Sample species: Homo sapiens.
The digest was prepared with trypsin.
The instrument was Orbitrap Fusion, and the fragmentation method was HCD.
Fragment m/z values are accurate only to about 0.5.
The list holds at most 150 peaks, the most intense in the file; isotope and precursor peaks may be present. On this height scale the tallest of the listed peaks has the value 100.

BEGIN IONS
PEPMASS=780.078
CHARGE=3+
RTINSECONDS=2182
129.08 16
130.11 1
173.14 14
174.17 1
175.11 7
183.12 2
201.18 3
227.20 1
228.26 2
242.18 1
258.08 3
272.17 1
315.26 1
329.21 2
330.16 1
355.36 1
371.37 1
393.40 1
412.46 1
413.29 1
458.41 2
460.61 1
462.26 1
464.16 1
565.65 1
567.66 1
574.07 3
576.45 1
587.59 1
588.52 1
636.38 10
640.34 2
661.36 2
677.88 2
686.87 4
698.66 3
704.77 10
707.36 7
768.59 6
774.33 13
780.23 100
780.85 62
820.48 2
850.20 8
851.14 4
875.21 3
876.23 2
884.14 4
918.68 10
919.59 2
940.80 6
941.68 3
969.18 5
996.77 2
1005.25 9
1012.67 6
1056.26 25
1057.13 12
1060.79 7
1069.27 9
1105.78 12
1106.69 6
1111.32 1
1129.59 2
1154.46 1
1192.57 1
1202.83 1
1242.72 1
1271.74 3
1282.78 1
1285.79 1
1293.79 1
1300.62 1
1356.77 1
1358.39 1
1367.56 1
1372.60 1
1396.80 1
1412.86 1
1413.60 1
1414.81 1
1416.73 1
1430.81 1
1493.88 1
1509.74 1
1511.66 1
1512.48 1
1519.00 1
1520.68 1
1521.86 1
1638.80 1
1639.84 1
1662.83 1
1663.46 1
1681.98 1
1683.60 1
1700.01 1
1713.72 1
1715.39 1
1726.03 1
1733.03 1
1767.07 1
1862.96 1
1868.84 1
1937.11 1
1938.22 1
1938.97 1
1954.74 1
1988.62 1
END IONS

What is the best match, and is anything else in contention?
KVSSTHYYLLPERPSYLER
Probability correct: 99%

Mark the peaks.
y1 at 175.11, b2 at 228.26, b3 at 315.26, y11 3+ at 458.41, y7 2+ at 460.61, y9 2+ at 574.07, b11-H2O 2+ at 636.38, b6 at 640.34, y11-H2O 2+ at 677.88, y11 2+ at 686.87, y17 3+ at 704.77, y12 2+ at 768.59, prec-H2O 3+ at 774.33, y13 2+ at 850.20, y14 2+ at 918.68, y15 2+ at 969.18, y16 2+ at 1012.67, y17 2+ at 1056.26, y18 2+ at 1105.78, y9-NH3 at 1129.59, b10 at 1192.57, y10-NH3 at 1242.72, b11-H2O at 1271.74

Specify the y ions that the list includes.
y1, y7, y9, y11, y12, y13, y14, y15, y16, y17 and y18.

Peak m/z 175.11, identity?
m/z 175.11 is y1: the last residue (R), charge 1+.